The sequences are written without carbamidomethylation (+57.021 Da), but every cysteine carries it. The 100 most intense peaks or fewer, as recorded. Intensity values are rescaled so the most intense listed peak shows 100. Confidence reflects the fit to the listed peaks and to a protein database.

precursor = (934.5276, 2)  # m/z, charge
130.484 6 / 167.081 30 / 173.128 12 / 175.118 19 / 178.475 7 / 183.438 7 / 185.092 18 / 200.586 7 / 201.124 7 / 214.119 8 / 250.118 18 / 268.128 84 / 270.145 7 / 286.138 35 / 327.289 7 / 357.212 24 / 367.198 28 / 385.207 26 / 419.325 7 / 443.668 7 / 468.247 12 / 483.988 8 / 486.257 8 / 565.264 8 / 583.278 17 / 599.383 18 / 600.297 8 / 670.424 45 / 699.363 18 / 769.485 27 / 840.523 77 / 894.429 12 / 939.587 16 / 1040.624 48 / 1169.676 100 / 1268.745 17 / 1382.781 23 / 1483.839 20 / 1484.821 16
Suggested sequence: PSTVTNVETVAVAPTILR, probability 0.99
Modified residues: none
Chemical formula: C82H142N22O27
Monoisotopic mass: 1867.0415 Da
Share of listed intensity explained: 87%
Backbone bonds with an ion: 13 of 17
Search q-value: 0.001
Protein: NADH dehydrogenase [ubiquinone] flavoprotein 1, mitochondrial (DASC09_044290, A0AAV5QQS4)
Observed mass: 1867.041 Da
Ions assigned:
m/z 1169.676: y11
m/z 268.128: b3-H2O
m/z 840.523: y8
m/z 1040.624: y10
m/z 670.424: y6
m/z 286.138: b3
m/z 167.081: b2-H2O
m/z 367.198: b4-H2O
m/z 769.485: y7
m/z 385.207: b4
m/z 357.212: a4
m/z 1382.781: y13
m/z 1483.839: y14
m/z 175.118: y1
m/z 599.383: y5
m/z 185.092: b2
m/z 699.363: b7
m/z 583.278: b6-NH3
m/z 1268.745: y12
m/z 939.587: y9
m/z 173.128: internal TV-CO
m/z 468.247: b5-H2O
m/z 214.119: internal NV
m/z 600.297: b6
m/z 486.257: b5
m/z 270.145: internal APT
m/z 201.124: internal TV

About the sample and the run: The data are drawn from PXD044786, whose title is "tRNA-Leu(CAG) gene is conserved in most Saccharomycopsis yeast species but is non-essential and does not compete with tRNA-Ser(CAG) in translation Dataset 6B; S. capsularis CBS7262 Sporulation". This one is from Saccharomycopsis capsularis. Proteins were subjected to digestion with trypsin. The instrument was Q Exactive. The software merged each recognised isotope cluster into one peak at charge 1.